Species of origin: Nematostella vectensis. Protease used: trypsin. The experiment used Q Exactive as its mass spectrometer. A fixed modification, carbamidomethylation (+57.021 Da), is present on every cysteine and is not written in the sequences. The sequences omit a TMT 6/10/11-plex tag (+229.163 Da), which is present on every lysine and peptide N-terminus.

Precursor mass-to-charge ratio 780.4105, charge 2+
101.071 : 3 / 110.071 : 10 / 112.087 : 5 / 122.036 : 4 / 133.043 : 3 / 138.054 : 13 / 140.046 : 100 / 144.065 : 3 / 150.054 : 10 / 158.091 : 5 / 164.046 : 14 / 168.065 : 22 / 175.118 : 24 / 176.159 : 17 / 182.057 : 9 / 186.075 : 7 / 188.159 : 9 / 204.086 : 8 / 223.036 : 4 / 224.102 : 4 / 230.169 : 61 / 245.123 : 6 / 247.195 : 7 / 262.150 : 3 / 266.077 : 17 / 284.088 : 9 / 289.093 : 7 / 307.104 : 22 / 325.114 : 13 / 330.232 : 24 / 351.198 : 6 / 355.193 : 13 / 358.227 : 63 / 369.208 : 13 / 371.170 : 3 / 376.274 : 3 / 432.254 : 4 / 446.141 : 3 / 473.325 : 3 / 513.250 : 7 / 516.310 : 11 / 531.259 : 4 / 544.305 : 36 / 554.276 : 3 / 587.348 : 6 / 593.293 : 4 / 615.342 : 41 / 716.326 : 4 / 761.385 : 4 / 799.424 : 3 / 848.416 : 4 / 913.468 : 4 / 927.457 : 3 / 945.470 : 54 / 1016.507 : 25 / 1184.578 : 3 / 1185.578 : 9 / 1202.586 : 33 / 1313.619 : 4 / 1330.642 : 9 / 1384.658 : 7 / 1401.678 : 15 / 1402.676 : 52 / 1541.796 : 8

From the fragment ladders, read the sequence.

Charge 2+ and m/z 780.4105 put the neutral mass of the precursor at 1558.806 Da.

y ions, from the C-terminus, starting at water plus a proton (19.018):
y1 175.118: +156.100 = R
y2 262.150: +87.032 = S
y4 432.254: +170.104 = a mass that would fit A + V, or G + L/I
y 761.385: +329.131 = residues left unassigned
y 848.416: +87.031 = S
y 945.470: +97.054 = P
y 1016.507: +71.037 = A
y 1202.586: +186.079 = W
Subtract the last y ion from the whole peptide (MH+): 357.23 = Q with the terminal +229.16

Take a proton (1.007) as the start and read the b series from the N-terminus:
b1 358.227: +357.220 = Q with the terminal +229.16
b2 544.305: +186.078 = W
b3 615.342: +71.037 = A
b5 799.424: +184.082 = a mass that would fit P + S
b 913.468: +114.044 = possibly N, or G + G
b 1185.578: +272.110 = residues left unassigned
Final b -> MH+ less water: 356.23 = residues left unassigned

b 913.468 plus y 432.254 differs from the neutral mass plus two protons by 215.10 = a mass that would fit N + T, or Q + S
b 1185.578 plus y 432.254 differs from the neutral mass plus two protons by 57.01 = G
b 1185.578 plus y 262.150 differs from the neutral mass plus two protons by 113.09 = L/I

Reading, N- to C-terminus: QWAPS{114.044}{215.10}GLSR (unresolved stretches are given as masses). I and L are not distinguished.

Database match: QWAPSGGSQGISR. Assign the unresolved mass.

114.044 = GG (calculated 114.043)
215.10 = SQ (calculated 215.091)
Total: 1558.805 Da calculated, 1558.806 Da from the precursor.

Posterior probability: 99%
Annotated peaks: immonium Q (101.071), immonium R-NH3 (112.087), y1-NH3+ (158.091), y1+ (175.118), whole tag (230.169), y2-NH3+ (245.123), y2+ (262.150), a1+ (330.232), b1+ (358.227), y4+ (432.254), a2+ (516.310), b2+ (544.305), a3+ (587.348), b3+ (615.342), y8+ (761.385), b5+ (799.424), y9+ (848.416), b7+ (913.468), y10-H2O+ (927.457), y10+ (945.470), y11+ (1016.507), y12-H2O+ (1184.578), b10+ (1185.578), y12+ (1202.586)